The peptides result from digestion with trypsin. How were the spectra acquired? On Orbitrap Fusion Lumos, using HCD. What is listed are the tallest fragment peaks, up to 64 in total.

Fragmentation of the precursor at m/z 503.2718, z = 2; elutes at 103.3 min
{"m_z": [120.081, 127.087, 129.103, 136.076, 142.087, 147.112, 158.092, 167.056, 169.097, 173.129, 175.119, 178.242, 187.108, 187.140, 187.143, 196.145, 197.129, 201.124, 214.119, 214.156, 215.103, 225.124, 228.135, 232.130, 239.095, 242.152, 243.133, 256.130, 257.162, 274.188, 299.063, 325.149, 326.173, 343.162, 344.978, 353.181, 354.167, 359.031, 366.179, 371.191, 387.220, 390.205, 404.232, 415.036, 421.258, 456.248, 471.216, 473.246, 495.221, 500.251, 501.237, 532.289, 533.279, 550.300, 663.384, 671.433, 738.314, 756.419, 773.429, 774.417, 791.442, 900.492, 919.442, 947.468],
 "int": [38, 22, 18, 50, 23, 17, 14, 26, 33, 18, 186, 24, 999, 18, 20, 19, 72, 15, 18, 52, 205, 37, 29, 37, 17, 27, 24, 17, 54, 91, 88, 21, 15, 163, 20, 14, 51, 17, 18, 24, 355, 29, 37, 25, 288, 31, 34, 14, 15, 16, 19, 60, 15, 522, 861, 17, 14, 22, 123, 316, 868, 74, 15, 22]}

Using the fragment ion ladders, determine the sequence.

The neutral mass of the precursor (m/z 503.2718, 2+) is 1004.529 Da.

y series from the C-terminal end, starting value H2O + H+ (19.018):
y1 175.119: +156.101 = R
y2 274.188: +99.069 = V
y3 421.258: +147.070 = F
y4 550.300: +129.042 = E
y5 663.384: +113.084 = L/I
y6 791.442: +128.058 = Q
Delta mass, final y ion to intact peptide (MH+): 214.09 = a gap consistent with D + V

Here is the b series, read from the N-terminus and starting from a proton (1.007):
b2 215.103: +214.096 = a gap consistent with D + V
b3 343.162: +128.059 = Q
b4 456.248: +113.086 = L/I

From these steps alone: <214.096>QLEFVR. L = Leu or Ile.

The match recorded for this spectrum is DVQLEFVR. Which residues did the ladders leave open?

DV weighs 214.095, for the gap of 214.096.
Total: 1004.529 Da calculated, 1004.529 Da from the precursor.

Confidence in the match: 0.99
Peak assignments: imm F = 120.081, y1-17 = 158.092, y1 = 175.119, a2 = 187.108, int(QL-28) = 214.156, b2 = 215.103, int(LE-18) = 225.124, int(VQ) = 228.135, int(QL) = 242.152, int(LE) = 243.133, y2-17 = 257.162, y2 = 274.188, b3-18 = 325.149, b3 = 343.162, int(QLE-18) = 353.181, int(QLE) = 371.191, y6-18^2 = 387.220, int(LEF) = 390.205, y3-17 = 404.232, y3 = 421.258, b4 = 456.248, y4-18 = 532.289, y4-17 = 533.279, y4 = 550.300, y5 = 663.384, y6-18 = 773.429, y6-17 = 774.417, y6 = 791.442